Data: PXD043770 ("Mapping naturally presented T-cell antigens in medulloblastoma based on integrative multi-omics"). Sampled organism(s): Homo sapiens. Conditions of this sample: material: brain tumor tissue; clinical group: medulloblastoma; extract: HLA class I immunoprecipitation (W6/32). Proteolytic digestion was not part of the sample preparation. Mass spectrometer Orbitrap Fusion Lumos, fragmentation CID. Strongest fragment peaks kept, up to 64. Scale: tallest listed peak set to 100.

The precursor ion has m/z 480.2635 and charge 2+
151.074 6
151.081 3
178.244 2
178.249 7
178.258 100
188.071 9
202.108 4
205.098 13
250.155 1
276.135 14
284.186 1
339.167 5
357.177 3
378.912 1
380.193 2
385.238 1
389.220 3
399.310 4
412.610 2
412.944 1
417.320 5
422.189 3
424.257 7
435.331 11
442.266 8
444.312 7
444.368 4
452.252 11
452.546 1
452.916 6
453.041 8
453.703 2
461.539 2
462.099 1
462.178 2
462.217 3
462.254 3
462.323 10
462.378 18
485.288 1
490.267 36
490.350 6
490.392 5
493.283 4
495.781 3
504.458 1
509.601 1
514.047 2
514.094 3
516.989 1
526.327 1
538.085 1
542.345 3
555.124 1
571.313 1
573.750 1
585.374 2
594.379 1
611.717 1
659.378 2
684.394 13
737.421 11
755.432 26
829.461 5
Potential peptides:
1. EIGGITIAW, probability 99%
Elemental formula: C45H70N10O13 | Calculated monoisotopic mass: 958.5124 Da | Explained intensity: 32% | Bond coverage: 5 of 8 | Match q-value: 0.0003 | Observed mass: 958.512 Da
Marked peaks:
y1 +W: 205.098
y2 +A: 276.135
y3 +I: 389.220
y4 +T: 490.267
b4: 357.177
b6 +IT: 571.313
b7 +I: 684.394
b8 +A: 755.432
b4-H2O: 339.167
b5-H2O: 452.252
b8-H2O: 737.421